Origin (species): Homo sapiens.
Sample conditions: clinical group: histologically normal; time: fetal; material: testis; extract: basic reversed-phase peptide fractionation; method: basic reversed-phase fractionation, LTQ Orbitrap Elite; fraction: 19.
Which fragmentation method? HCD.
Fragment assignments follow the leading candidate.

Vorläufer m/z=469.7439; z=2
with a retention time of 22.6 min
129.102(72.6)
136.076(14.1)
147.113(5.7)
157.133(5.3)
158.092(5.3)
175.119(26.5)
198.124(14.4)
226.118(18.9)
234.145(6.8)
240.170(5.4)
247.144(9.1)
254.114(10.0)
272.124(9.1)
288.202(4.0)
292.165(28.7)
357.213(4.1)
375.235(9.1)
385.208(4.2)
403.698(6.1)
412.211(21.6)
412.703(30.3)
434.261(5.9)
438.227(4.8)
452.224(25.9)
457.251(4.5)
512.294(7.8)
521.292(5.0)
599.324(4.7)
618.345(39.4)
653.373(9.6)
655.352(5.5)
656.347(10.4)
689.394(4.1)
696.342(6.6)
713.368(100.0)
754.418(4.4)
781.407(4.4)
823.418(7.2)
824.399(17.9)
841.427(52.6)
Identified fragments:
175.12: y1
288.20: y2
375.24: y3
512.29: y4
599.32: y5
656.35: y6
713.37: y7
841.43: y8
226.12: b2
158.09: y1-NH3
696.34: y7-NH3
823.42: y8-H2O
824.40: y8-NH3
412.21: y8-H2O^2+
412.70: y8-NH3^2+
198.12: a2
Candidate peptides:
#1 PQGGSHSLR (0.99)
PTMs: none
Molecular formula: C38H63N15O13
Monoisotopic mass: 937.4730 Da
Backbone bonds with an ion: 8 of 8
Protein: Basement membrane-specific heparan sulfate proteoglycan core protein (HSPG2, P98160)
Residues the ladder does not order: none